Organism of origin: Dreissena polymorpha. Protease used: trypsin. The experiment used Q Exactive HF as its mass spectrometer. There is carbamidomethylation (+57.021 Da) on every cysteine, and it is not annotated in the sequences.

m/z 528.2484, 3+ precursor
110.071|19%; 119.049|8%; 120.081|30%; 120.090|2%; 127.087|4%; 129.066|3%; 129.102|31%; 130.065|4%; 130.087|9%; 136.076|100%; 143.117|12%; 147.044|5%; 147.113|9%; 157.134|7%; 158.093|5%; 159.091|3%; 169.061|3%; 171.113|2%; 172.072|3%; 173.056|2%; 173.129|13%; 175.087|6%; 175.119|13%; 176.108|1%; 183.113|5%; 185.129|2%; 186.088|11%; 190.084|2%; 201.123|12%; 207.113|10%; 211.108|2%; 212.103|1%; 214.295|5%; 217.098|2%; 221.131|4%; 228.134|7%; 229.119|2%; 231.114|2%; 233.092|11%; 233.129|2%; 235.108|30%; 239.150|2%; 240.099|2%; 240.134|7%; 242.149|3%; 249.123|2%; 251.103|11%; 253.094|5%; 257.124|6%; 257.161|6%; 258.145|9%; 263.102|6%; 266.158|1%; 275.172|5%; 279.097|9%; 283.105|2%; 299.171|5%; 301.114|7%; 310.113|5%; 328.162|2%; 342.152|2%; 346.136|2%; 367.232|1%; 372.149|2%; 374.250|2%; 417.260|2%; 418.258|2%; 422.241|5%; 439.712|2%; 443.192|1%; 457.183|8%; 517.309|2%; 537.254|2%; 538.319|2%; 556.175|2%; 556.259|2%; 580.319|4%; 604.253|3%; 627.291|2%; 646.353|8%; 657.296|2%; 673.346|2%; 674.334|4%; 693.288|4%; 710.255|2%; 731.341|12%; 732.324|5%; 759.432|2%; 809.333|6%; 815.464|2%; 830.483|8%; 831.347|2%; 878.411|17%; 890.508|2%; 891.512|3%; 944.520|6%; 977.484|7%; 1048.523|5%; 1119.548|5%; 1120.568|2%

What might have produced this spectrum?
YDGQAAVFGHDFQK
Match confidence: 99%
Also possible: none in contention

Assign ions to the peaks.
110.071 [H immonium], 120.081 [F immonium], 129.102 [y1-H2O], 130.087 [y1-NH3], 136.076 [Y immonium], 147.113 [y1], 242.149 [int(AAV)], 251.103 [a2], 257.124 [int(GQA)], 257.161 [y2-H2O], 258.145 [y2-NH3], 275.172 [y2], 279.097 [b2], 301.114 [int(DGQ)], 310.113 [int(GHD)], 328.162 [int(GQAA)], 372.149 [int(DGQA)], 422.241 [y3], 439.712 [y7++], 457.183 [int(FGHD)], 657.296 [y5-NH3], 731.341 [y6], 878.411 [y7], 977.484 [y8], 1048.523 [y9], 1119.548 [y10]